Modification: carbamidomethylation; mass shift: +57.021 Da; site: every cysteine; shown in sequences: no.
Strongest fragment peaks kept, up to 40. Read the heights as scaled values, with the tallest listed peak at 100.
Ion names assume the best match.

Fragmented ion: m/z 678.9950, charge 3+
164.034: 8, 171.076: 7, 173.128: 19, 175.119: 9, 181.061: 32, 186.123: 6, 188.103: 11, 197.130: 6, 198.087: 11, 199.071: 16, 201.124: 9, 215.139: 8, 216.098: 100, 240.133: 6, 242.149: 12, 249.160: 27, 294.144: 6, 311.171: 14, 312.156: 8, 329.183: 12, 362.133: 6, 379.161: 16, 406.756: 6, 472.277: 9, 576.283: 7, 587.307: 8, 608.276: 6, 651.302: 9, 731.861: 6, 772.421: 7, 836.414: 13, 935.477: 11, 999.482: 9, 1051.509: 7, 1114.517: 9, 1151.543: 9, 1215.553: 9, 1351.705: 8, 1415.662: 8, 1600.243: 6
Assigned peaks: 651.302 -> y_5, 836.414 -> y_7 +GK, 999.482 -> y_8 +Y, 1114.517 -> y_9 +D, 1215.553 -> y_10 +T, 608.276 -> y_10++, 1415.662 -> y_12 +SL, 216.098 -> b_2 +SQ, 379.161 -> b_3 +Y, 472.277 -> y_4-CH4SO, 587.307 -> y_5-CH4SO, 772.421 -> y_7-CH4SO, 935.477 -> y_8-CH4SO, 576.283 -> y_10-CH4SO++, 198.087 -> b_2-H2O, 199.071 -> b_2-NH3, 362.133 -> b_3-NH3, 188.103 -> a_2, 173.128 -> internal-SL-CO, 186.123 -> internal-GK, 197.130 -> internal-LT-H2O, 201.124 -> internal-SL, 215.139 -> internal-LT, 242.149 -> internal-LQ, 311.171 -> internal-LQS-H2O, 329.183 -> internal-LQS
Assignment: SQYLQSLTDYGKDLM(+15.99)EK [99%]
Chemical formula: C88H139N21O32S
Precursor error: +0.8 ppm
Bonds covered: 8 of 16
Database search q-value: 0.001
Peptide ends: one end was not made by the enzyme
Order not shown by the fragments: S1-Q2, L4-Q5, S6-L7, G11-K12, D13-K17

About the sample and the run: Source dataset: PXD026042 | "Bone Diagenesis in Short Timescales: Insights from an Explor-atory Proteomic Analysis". Organism(s): Rattus rattus. Bone decalcified in 10% formic acid; the insoluble pellet was extracted with guanidine hydrochloride, buffer-exchanged, reduced, alkylated, trypsin-digested and C18-desalted; nanoLC-MS/MS on a Q Exactive Plus with a top-10 DDA method. The sample: material: limb bone; extract: acid-insoluble guanidine hydrochloride extract. Proteins were digested with trypsin.